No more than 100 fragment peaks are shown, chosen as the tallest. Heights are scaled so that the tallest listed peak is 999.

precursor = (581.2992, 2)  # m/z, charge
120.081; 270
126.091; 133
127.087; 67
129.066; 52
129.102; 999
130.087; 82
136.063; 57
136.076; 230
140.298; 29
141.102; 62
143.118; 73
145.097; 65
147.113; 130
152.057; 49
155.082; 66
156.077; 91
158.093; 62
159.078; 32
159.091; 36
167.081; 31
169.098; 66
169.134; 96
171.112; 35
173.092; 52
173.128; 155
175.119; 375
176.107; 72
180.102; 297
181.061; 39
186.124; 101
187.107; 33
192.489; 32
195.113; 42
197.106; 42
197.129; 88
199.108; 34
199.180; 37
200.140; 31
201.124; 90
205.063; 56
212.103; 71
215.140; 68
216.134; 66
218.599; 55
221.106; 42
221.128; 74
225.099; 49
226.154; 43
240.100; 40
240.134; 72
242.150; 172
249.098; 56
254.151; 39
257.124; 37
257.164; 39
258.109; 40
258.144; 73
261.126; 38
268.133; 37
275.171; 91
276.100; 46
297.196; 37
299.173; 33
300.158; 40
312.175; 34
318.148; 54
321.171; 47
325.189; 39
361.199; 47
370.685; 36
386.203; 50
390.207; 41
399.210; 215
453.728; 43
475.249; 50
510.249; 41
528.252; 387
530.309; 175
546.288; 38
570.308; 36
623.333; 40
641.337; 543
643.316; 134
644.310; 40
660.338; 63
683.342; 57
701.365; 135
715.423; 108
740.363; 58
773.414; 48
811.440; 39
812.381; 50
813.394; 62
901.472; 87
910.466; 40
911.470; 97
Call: IM[Oxidation]GALNAAEQK (prob. 90%)
Mods: oxidation on M2 | Molecular formula: C48H84N14O17S | Calculated mass: 1160.5860 Da | Mass error: -1.8 ppm | Share of listed intensity explained: 23% | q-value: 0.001 | Neutral mass: 1160.584 Da | Order not shown by the fragments: I1-M2, A8-E9
Fragment assignments: y1 = 147.113, y2 = 275.171, y4 = 475.249, y5 = 546.288, y6 = 660.338, y7 = 773.414, y9 = 901.472, b2 = 261.126, b3 = 318.148, y1-H2O = 129.102, y1-NH3 = 130.087, y2-NH3 = 258.144, y3-H2O = 386.203, b2-CH4SO = 197.129, b3-CH4SO = 254.151, b4-CH4SO = 325.189

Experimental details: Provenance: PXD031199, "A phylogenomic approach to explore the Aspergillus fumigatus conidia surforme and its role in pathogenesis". Conditions of this sample: material: conidial surface peptides (trypsin shaving); medium: potato dextrose agar. Proteins were proteolysed with trypsin. The instrument was Q Exactive HF.